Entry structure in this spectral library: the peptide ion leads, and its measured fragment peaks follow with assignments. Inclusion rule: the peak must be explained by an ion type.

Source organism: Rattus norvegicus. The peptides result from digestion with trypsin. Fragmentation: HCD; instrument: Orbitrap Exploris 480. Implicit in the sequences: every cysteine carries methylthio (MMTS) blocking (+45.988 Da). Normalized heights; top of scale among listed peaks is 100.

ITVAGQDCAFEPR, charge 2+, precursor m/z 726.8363
120.081 = 19 "imm F"
143.118 = 8 "int(VA-CO)"
171.113 = 11 "int(VA)"
173.128 = 18 "int(TV-CO)"
175.119 = 12 "y1"
187.144 = 24 "a2"
197.128 = 41 "b2-H2O"
201.123 = 15 "int(TV)"
215.139 = 39 "b2"
272.172 = 48 "y2"
296.197 = 49 "b3-H2O"
314.207 = 9 "b3"
401.216 = 10 "y3"
548.282 = 14 "y4"
619.324 = 11 "y5"
768.316 = 25 "y6"
883.343 = 40 "y7"
1011.395 = 19 "y8"
1068.425 = 100 "y9"
1139.461 = 97 "y10"
1238.530 = 36 "y11"
1339.580 = 10 "y12"
Conf.: confident

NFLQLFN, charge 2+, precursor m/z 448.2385
116.034 = 4 "y1-NH3"
120.081 = 91 "imm F"
133.061 = 100 "y1"
214.155 = 3 "int(LQ-CO)"
233.165 = 8 "int(FL-CO)"
234.124 = 24 "a2"
242.150 = 15 "int(LQ)"
261.161 = 6 "int(FL)"
262.119 = 29 "b2"
263.099 = 9 "y2-NH3"
280.129 = 12 "y2"
347.207 = 3 "a3"
355.234 = 4 "int(LQL)"
357.189 = 3 "b3-H2O"
358.178 = 3 "b3-NH3"
375.201 = 28 "b3"
389.217 = 5 "int(FLQ)"
486.235 = 7 "b4-NH3"
503.259 = 14 "b4"
599.319 = 4 "b5-NH3"
616.341 = 9 "b5"
Conf.: confident

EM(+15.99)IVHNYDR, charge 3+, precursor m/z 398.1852
110.071 = 93 "imm H"
136.076 = 48 "imm Y"
175.119 = 51 "y1"
259.074 = 22 "b2-H2O"
352.659 = 100 "y5²⁺"
402.192 = 31 "y6²⁺"
453.212 = 23 "y3"
458.737 = 30 "y7²⁺"
567.252 = 52 "y4"
704.310 = 30 "y5"
Conf.: confident

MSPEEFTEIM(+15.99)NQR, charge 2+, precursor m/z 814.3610
175.119 = 24 "y1"
191.085 = 14 "a2"
199.108 = 39 "int(PE-CO)"
227.103 = 63 "int(PE)"
303.177 = 18 "y2"
356.145 = 61 "int(PEE)"
417.223 = 16 "y3"
503.213 = 20 "int(PEEF)"
564.260 = 22 "y4"
673.325 = 19 "y11-CH4SO²⁺"
677.341 = 28 "y5"
696.318 = 20 "y11-H2O²⁺"
705.322 = 100 "y11²⁺"
806.383 = 36 "y6"
843.430 = 15 "y7-CH4SO"
907.430 = 60 "y7"
990.494 = 25 "y8-CH4SO"
1054.497 = 50 "y8"
1119.543 = 15 "y9-CH4SO"
1183.541 = 39 "y9"
1312.580 = 17 "y10"
1409.636 = 14 "y11"
Conf.: confident